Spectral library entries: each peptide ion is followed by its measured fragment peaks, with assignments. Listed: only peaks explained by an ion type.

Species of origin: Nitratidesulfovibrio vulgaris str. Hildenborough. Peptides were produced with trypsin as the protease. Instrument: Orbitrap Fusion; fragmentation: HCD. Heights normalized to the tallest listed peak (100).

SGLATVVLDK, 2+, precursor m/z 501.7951
<pre>
117.066,6.4 a(2)+
129.103,25.4 y(1)-H2O+
130.087,6.3 y(1)-NH3+
145.061,19.7 b(2)+
147.114,23.7 y(1)+
157.134,14.9 LA-CO internal
173.129,4.7 TV-CO internal
183.113,3.8 TV-H2O internal
185.129,5.2 LA internal
185.166,16.5 VL-CO internal
201.124,25.8 TV internal
213.162,5.4 VL internal
229.119,14.7 LD internal
258.146,52.7 b(3)+
262.141,32.1 y(2)+
300.193,14.6 TVV internal
328.189,5.7 VLD internal
329.184,6.0 b(4)+
364.222,4.7 y(7)-H2O++
371.230,24.2 ATVV internal
375.226,40.8 y(3)+
474.293,31.1 y(4)+
573.363,22.9 y(5)+
674.411,75.8 y(6)+
727.439,18.8 y(7)-H2O+
745.448,100.0 y(7)+
858.534,14.5 y(8)+
</pre>
Match probability: 0.99

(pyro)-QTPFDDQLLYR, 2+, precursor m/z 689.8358
<pre>
175.120,48.8 y(1)+
217.134,67.9 PF-CO internal
245.129,8.1 PF internal
310.140,8.0 b(3)+
338.182,66.1 y(2)+
360.157,60.7 PFD internal
451.268,48.9 y(3)+
475.184,41.4 PFDD internal
564.352,43.2 y(4)+
583.800,75.8 y(9)++
603.245,25.9 PFDDQ internal
692.412,39.0 y(5)+
807.441,58.3 y(6)+
922.465,100.0 y(7)+
1069.540,70.1 y(8)+
</pre>
Match probability: 0.99

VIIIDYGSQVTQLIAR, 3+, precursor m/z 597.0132
<pre>
101.071,9.3 imm Q
136.076,15.2 imm Y
175.120,18.8 y(1)+
185.166,52.1 a(2)+
213.161,54.2 b(2)+
246.157,13.3 y(2)+
326.245,9.8 b(3)+
342.203,10.9 IID internal
343.198,8.5 TQL internal
359.241,14.4 y(3)+
472.328,27.8 y(4)+
600.385,31.5 y(5)+
701.432,100.0 y(6)+
800.505,37.0 y(7)+
1072.616,13.6 y(10)+
</pre>
Match probability: 0.99